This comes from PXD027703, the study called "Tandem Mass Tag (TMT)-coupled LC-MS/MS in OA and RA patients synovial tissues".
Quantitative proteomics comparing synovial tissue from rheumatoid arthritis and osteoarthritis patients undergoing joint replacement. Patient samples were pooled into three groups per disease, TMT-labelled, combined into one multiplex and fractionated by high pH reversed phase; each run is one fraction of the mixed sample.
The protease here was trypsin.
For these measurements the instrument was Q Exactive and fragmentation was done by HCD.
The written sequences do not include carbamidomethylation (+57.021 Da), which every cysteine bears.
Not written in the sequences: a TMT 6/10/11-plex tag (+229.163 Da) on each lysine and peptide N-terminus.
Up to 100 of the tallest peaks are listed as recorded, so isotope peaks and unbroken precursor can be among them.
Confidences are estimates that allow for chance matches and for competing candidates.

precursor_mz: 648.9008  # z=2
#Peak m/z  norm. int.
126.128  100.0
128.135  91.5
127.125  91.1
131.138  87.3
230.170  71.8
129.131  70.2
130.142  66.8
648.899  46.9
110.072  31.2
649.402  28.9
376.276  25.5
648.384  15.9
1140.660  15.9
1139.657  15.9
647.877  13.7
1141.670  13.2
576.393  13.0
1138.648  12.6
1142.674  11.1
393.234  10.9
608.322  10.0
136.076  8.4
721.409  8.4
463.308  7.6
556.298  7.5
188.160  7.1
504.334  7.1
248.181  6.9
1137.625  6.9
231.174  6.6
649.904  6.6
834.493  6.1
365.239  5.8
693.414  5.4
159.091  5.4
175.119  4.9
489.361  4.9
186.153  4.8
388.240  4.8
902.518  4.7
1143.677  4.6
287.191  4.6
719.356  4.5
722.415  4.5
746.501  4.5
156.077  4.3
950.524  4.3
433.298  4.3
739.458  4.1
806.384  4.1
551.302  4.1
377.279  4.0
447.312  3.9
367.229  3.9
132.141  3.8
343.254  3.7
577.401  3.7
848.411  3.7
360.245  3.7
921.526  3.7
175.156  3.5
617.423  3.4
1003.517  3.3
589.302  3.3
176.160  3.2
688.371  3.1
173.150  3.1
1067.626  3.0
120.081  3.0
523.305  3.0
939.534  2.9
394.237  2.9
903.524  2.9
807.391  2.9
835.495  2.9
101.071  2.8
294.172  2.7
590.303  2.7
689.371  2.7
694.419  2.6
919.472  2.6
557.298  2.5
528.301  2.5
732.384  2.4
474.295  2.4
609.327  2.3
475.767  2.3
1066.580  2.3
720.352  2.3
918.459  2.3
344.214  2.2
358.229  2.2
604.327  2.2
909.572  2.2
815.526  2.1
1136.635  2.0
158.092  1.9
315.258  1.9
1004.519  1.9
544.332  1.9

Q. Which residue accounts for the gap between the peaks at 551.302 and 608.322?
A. Difference 57.020, in line with glycine (G) (residue mass 57.021).

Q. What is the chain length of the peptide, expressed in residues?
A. It contains 8 residues.

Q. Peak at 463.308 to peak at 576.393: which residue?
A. The interval measures 113.085 and matches leucine or isoleucine (L/I), residue mass 113.084.

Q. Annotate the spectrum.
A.
reporter ion	126.128
reporter ion	128.135
reporter ion	127.125
reporter ion	131.138
intact tag	230.170
reporter ion	129.131
reporter ion	130.142
parent^2+	648.899
parent^2+ iso1	649.402
y1	376.276
y3	576.393
b4	608.322
Y immonium	136.076
b5	721.409
y2	463.308
intact tag iso1	231.174
parent^2+ iso2	649.904
b6	834.493
y5-NH3^2+	365.239
a5	693.414
b2	388.240
b1	287.191
y5	746.501
b3	551.302
y1 iso1	377.279
reporter ion iso1	132.141
y3 iso1	577.401
a2	360.245
b7	921.526
a3	523.305
a5 iso1	694.419
b4 iso1	609.327

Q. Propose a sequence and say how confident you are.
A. GTYGILSK
Confidence in the match: near certain, 99%
Probably co-isolated: HIQNIDIQHLAGK (3+, m/z 649.05): y2 433.298, y3 504.334, y4 617.423, b4 722.415, b5 835.495, b6 950.524